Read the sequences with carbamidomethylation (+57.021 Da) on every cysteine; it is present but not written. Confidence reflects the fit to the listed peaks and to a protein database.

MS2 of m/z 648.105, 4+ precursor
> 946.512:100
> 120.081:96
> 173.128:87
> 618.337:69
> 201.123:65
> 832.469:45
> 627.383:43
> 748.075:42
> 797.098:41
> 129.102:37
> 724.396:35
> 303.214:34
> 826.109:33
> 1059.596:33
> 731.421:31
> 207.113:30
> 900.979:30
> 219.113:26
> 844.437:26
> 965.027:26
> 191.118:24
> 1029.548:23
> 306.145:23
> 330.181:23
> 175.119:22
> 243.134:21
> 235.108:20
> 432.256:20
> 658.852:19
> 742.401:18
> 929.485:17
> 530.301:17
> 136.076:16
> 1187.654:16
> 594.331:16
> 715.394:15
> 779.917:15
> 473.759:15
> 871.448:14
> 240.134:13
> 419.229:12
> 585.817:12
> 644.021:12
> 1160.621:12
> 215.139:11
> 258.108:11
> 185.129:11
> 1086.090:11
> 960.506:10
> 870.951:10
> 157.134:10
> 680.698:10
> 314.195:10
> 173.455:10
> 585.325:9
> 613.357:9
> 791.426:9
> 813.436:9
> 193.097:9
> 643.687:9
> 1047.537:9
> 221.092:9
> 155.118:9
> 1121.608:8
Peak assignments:
175.119: y1
303.214: y2
432.256: y3
618.337: y4
731.421: y5
832.469: y6
946.512: y7
473.759: y7^2
1059.596: y8
530.301: y8^2
1187.654: y9
594.331: y9^2
658.852: y10^2
715.394: y11^2
779.917: y12^2
844.437: y13^2
900.979: y14^2
965.027: y15^2
643.687: y15^3
1029.548: y16^2
1086.090: y17^2
724.396: y17^3
1121.608: y18^2
748.075: y18^3
797.098: y19^3
826.109: y20^3
201.123: b2
419.229: b4
1160.621: b10
929.485: y7-17
585.325: y9-18^2
585.817: y9-17^2
330.181: b3-18
813.436: b14-18^2
870.951: b15-17^2
173.128: a2
157.134: int(AL-28)
185.129: int(AL)
191.118: int(FA-28)
207.113: int(SF-28)
215.139: int(TL)
219.113: int(FA)
235.108: int(SF)
243.134: int(LE)
258.108: int(EQ)
306.145: int(SFA)
120.081: imm. F
644.021: y15^3 M+1
871.448: b15-17^2 M+1
Peptide: LSFALEKLEELEQINTLWEKR, 0.99
Modifications: none
Calculated monoisotopic mass: 2588.3850 Da
Matched intensity: 86%
Backbone bonds with an ion: 20 of 20
Protein: 5-methyltetrahydropteroyltriglutamate--homocysteine S-methyltransferase (metE, A0AA86AMS5)
Species: Sulfurospirillum multivorans
Precursor neutral mass: 2588.391 Da
Order not shown by the fragments: none

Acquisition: Species listed for the study: Sulfurospirillum multivorans and Sulfurospirillum cavolei NBRC 109482. Sample details: material: cells; extract: crude extract, short SDS gel cleanup. Digested with trypsin. The spectra come from Orbitrap Fusion, and fragmentation was by HCD.